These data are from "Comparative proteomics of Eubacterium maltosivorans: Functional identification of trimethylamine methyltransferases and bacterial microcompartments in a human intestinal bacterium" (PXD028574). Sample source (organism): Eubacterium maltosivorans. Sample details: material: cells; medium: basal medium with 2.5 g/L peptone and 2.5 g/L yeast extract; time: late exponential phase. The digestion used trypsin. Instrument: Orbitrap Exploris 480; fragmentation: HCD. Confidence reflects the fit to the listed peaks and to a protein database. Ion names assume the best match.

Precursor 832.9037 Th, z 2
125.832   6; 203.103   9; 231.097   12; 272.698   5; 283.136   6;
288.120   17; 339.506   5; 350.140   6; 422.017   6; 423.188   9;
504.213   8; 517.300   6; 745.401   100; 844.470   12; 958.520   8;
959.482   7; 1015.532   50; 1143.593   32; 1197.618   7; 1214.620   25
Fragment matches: y6 at 745.40 | y7 +V at 844.47 | y8 +N at 958.52 | y9 +G at 1015.53 | y10 +Q at 1143.59 | y11 +A at 1214.62 | b2 +TE at 231.10 | b3 +G at 288.12 | b5-H2O at 504.21 | a2 at 203.10
Match: TEGYAQGNVPMQTLR - near certain
Formula: C70H113N21O24S
Precursor error: -3.6 ppm
Backbone bonds with an ion: 8 of 14
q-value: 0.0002
Source protein: Small ribosomal subunit protein uS3 (rpsC, A0A4P9C8C9)
Measured neutral mass: 1663.793 Da